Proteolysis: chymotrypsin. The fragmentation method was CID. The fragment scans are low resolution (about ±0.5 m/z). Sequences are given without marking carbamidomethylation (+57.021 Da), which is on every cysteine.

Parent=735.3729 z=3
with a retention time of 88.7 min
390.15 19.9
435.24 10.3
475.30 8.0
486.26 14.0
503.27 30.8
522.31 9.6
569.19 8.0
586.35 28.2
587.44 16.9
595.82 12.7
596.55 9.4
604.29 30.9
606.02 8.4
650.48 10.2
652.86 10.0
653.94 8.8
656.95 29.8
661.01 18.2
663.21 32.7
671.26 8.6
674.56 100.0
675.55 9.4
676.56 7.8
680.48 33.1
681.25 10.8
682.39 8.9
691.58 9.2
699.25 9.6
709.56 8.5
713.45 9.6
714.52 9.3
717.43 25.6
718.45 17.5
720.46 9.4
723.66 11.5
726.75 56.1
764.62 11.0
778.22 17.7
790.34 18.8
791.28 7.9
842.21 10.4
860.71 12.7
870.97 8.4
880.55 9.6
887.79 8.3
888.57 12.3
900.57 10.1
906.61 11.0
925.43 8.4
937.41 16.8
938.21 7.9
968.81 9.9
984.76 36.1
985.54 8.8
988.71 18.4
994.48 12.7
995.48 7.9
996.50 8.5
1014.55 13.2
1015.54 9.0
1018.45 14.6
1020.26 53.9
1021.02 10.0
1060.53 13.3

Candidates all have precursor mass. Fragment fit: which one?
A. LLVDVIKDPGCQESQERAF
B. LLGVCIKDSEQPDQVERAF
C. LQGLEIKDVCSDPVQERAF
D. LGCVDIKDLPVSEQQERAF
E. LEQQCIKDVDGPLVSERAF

The answer is LGCVDIKDLPVSEQQERAF, option D.

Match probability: 0.99
Identified fragments: {"522.31": "y(4)", "595.82": "y(10)++", "606.02": "b(11)++", "650.48": "y(5)", "680.48": "b(18)+++", "778.22": "y(6) or b(14)++", "842.21": "b(15)++", "906.61": "b(16)++", "937.41": "y(16)++", "984.76": "b(17)++", "994.48": "y(8)", "995.48": "y(8) isotope", "1014.55": "b(9)", "1015.54": "b(9) isotope", "1020.26": "b(18)++"}